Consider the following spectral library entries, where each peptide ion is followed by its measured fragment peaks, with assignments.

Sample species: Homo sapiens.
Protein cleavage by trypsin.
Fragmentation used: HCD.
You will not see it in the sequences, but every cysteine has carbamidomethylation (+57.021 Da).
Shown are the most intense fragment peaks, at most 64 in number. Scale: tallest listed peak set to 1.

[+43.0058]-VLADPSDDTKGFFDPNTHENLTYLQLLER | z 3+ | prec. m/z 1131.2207
256.165 : 1.000 b2
920.978 : 0.795 y15(2+)
1391.747 : 0.618 y11
300.154 : 0.600 internal-LAD
1035.581 : 0.589 y8
1840.945 : 0.580 y15
1262.706 : 0.572 y10
1110.472 : 0.562
1476.210 : 0.512 y25(2+)+i
143.081 : 0.459 b1
984.477 : 0.430
415.144 : 0.339 internal-DPSD
175.119 : 0.313 y1
934.533 : 0.309 y7
771.470 : 0.263 y6
644.287 : 0.242 internal-PSDDTK
1528.800 : 0.221 y12
984.141 : 0.216
1475.708 : 0.215 y25(2+)
327.201 : 0.209 b3
1148.666 : 0.198 y9
764.908 : 0.179 y12(2+)
658.387 : 0.169 y5
911.976 : 0.168 y15-H2O(2+)
1154.068 : 0.168 y19(2+)
213.159 : 0.167
399.222 : 0.159
595.284 : 0.156
516.193 : 0.153 internal-PSDDT
185.164 : 0.144
848.373 : 0.141
1218.619 : 0.138
530.328 : 0.130 y4
303.111 : 0.125
417.242 : 0.123 y3
696.332 : 0.121
304.161 : 0.121 y2
129.102 : 0.120
300.117 : 0.116 internal-DPS
1629.847 : 0.116 y13
978.481 : 0.115 y16(2+)
1409.613 : 0.114
1326.646 : 0.113
1225.500 : 0.112
1326.161 : 0.108 y22(2+)
498.182 : 0.105
579.250 : 0.098 internal-PNTHE
1269.641 : 0.098
1296.532 : 0.098
1384.170 : 0.098
995.442 : 0.097
1533.717 : 0.095
1052.523 : 0.095
815.931 : 0.095
1956.970 : 0.095
212.103 : 0.093 internal-PN
1466.701 : 0.092 y25-H2O(2+)
626.278 : 0.088
1823.902 : 0.088
211.144 : 0.086
701.310 : 0.085
204.043 : 0.083
1551.683 : 0.083 b14
978.995 : 0.082
Confidence in the match: very strong

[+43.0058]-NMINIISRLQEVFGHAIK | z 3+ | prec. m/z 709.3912
862.994 : 1.000 y15(2+)
289.096 : 0.512 b2
158.056 : 0.442 b1
749.431 : 0.435 y13(2+)
919.537 : 0.336 y16(2+)
805.973 : 0.253 y14(2+)
261.102 : 0.183 a2
672.383 : 0.175 y6
692.888 : 0.164 y12(2+)
789.941 : 0.164
733.400 : 0.162
985.553 : 0.160 y17(2+)+i
272.070 : 0.155 b2-NH3
402.181 : 0.148 b3
854.484 : 0.137 y15-NH3(2+)
900.493 : 0.115 y8
771.452 : 0.110 y7
1257.696 : 0.110
357.159 : 0.107
985.057 : 0.105 y17(2+)
697.881 : 0.102
525.315 : 0.094 y5
359.176 : 0.089 internal-MIN
868.979 : 0.085
629.307 : 0.083 b5
385.154 : 0.083 b3-NH3
619.836 : 0.081
244.075 : 0.080
331.234 : 0.079 y3
228.134 : 0.069 internal-IN
954.534 : 0.068
516.223 : 0.067 b4
218.096 : 0.067
925.021 : 0.064
868.479 : 0.062
754.421 : 0.061 y7-NH3
683.881 : 0.059 y12-H2O(2+)
676.379 : 0.055
246.091 : 0.054
1053.602 : 0.054
911.024 : 0.052 y16-NH3(2+)
649.373 : 0.052 y11(2+)
853.989 : 0.051 y15-H2O(2+)
217.137 : 0.050
825.496 : 0.049
1200.682 : 0.047
170.093 : 0.046
468.293 : 0.046 y4
740.927 : 0.045 y13-H2O(2+)+i
1028.556 : 0.044 y9
584.316 : 0.042
740.426 : 0.042 y13-H2O(2+)
846.483 : 0.041
260.196 : 0.041 y2
200.140 : 0.039 internal-IN-CO
499.196 : 0.039 b4-NH3
374.186 : 0.037 a3
1030.569 : 0.037
846.974 : 0.037
1394.752 : 0.036
727.411 : 0.036
845.467 : 0.036
990.551 : 0.035
147.113 : 0.034 y1
Confidence in the match: very strong

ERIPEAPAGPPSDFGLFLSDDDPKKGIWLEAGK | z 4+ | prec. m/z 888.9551
921.475 : 1.000 b9
696.365 : 0.469 b6
1268.638 : 0.316 y23(2+)+i
1226.719 : 0.275 y11
625.327 : 0.236 b5
613.863 : 0.222 y11(2+)
893.481 : 0.205 a9
864.454 : 0.203 b8
1268.133 : 0.181 y23(2+)
836.458 : 0.171 a8
878.111 : 0.170 y24(3+)
275.170 : 0.145 y3
959.994 : 0.143 y17(2+)
873.480 : 0.126 y8
397.171 : 0.119 internal-PPSD
668.370 : 0.108 a6
703.375 : 0.107 y6
678.353 : 0.106 b6-H2O
1406.605 : 0.104
404.212 : 0.097 y4
1317.166 : 0.093 y24(2+)+i
886.960 : 0.092 y16(2+)+i
129.102 : 0.090 y1-H2O
226.118 : 0.090 internal-PAG
397.210 : 0.089 b7(2+)
825.453 : 0.089
127.086 : 0.088
120.080 : 0.084 imm(F)
1001.576 : 0.084 y9
226.154 : 0.080 internal-PK
1045.039 : 0.079 y19(2+)
886.463 : 0.077 y16(2+)
1118.579 : 0.075 y20(2+)
399.233 : 0.075 b3
1659.828 : 0.074 y15+i
829.919 : 0.073 y15(2+)
204.133 : 0.070 y2
298.138 : 0.070 internal-PEA
517.296 : 0.070 y5
461.243 : 0.069 b9(2+)
318.180 : 0.068 internal-FGL
846.431 : 0.067
300.118 : 0.064 internal-PSD
1259.635 : 0.064
1341.740 : 0.063 y12
1309.547 : 0.062
903.470 : 0.061 b9-H2O
1220.112 : 0.060
1658.816 : 0.059 y15
244.092 : 0.055
1176.599 : 0.055
286.150 : 0.053 b2
1023.600 : 0.052
169.097 : 0.052 internal-AP
1772.926 : 0.051
728.891 : 0.049 y13(2+)
872.445 : 0.049
386.203 : 0.049 y4-H2O
227.101 : 0.049 internal-PE
1316.656 : 0.047 y24(2+)
589.294 : 0.046
1345.163 : 0.044 y25(2+)
Confidence in the match: very strong